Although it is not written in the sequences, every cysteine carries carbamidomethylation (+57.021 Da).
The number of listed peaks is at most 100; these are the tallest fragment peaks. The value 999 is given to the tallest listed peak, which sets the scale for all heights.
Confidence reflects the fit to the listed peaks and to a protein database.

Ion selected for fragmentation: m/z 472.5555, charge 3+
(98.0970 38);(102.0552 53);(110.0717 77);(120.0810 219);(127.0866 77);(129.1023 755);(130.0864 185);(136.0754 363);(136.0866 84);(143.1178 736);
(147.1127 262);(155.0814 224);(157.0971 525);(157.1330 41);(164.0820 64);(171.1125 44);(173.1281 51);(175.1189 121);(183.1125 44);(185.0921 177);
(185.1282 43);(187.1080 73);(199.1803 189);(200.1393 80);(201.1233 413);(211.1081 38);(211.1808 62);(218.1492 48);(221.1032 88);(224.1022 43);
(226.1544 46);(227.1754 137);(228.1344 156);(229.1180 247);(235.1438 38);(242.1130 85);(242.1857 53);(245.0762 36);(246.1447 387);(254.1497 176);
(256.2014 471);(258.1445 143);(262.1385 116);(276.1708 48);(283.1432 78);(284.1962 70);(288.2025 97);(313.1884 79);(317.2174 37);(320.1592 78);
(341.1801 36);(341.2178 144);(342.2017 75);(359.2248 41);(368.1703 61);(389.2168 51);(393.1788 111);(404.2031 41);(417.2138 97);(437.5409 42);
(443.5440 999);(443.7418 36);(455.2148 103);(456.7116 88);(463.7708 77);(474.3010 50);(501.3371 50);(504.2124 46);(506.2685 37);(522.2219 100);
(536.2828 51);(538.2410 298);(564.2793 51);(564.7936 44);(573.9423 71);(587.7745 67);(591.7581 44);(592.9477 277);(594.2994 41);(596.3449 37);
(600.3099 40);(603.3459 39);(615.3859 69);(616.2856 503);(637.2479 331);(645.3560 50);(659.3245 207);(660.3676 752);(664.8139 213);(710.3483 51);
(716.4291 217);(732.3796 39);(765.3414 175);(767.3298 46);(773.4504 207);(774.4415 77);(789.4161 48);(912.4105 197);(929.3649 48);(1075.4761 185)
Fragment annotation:
147.1127: y1+
262.1385: y2+
393.1788: y3+
522.2219: y4+
637.2479: y5+
765.3414: y6+
912.4105: y7+
456.7116: y7++
1075.4761: y8+
538.2410: y8++
587.7745: y9++
616.2856: y10++
664.8139: y11++
443.5440: y11+++
185.0921: b2+
242.1130: b3+
341.1801: b4+
129.1023: y1-H2O+
130.0864: y1-NH3+
504.2124: y4-H2O+
224.1022: b3-H2O+
157.0971: a2+
313.1884: a4+
254.1497: internal PGV
320.1592: internal GVY
417.2138: internal PGVY
564.2793: internal PGVYF
102.0552: Imm-E
120.0810: Imm-F
136.0754: Imm-Y
Proposed peptides:
* SPGVYFKDEMDK - very high
Modified residues: none
Mass error: +0.6 ppm
Matched intensity: 45%
Bonds covered: 11 of 11
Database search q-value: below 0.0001
Order not shown by the fragments: none

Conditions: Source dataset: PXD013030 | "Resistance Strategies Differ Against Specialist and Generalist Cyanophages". Recorded for this sample: organism: Synechococcus; treatment: uninfected. The peptides come from proteins digested with trypsin. Fragmentation by HCD; spectra measured on Q Exactive.